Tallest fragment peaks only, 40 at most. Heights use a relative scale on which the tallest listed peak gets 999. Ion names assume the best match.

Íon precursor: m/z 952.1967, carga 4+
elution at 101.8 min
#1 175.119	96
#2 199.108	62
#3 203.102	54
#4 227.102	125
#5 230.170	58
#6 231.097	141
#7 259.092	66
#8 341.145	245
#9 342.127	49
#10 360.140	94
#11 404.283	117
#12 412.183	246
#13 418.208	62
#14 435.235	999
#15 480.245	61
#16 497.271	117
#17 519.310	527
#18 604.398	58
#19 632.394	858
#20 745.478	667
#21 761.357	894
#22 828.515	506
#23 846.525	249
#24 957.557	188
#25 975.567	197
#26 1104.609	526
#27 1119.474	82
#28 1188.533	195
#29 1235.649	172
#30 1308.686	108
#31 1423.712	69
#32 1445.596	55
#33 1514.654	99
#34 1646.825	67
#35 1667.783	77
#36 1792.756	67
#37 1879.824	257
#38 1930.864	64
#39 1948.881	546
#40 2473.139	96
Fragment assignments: 175.119 y1; 435.235 y3; 761.357 y6; 1308.686 y8; 1423.712 y9; 1667.783 y11; 404.283 b1; 519.310 b2; 632.394 b3; 745.478 b4; 846.525 b5; 975.567 b6; 1104.609 b7; 1235.649 b8; 1646.825 b12; 418.208 y3-NH3; 1948.881 y14-H3PO4; 2473.139 y19-H3PO4; 828.515 b5-H2O; 957.557 b6-H2O; 604.398 a3; 199.108 internal PE-CO; 203.102 internal TE-CO; 227.102 internal PE; 231.097 internal TE; 259.092 internal EE; 341.145 internal PEN; 342.127 internal TEE-H2O; 360.140 internal TEE; 412.183 internal PENA
Potential peptides:
1. (+304.21)-VDIITEEMPENALPS(+79.97)DEDDK(+304.21)DPNDPYR [high]
Formula: C147[13C]14H252N35[15N]4O62PS
Calculated mass: 3804.7574 Da
Intensity explained: 89%
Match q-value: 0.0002
Protein match: AP-3 complex subunit delta-1 (Ap3d1, O54774)
Position in protein: 770-796
Observed mass: 3804.758 Da

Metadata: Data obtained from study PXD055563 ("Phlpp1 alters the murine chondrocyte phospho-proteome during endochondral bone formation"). This one is from Mus musculus. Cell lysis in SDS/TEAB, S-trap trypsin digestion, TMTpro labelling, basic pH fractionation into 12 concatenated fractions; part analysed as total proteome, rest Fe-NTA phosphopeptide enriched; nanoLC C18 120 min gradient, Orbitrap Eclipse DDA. Conditions of this sample: material: chondrocytes; extract: phosphopeptide enriched (Fe-NTA); fraction: 09. Cleavage enzyme: trypsin.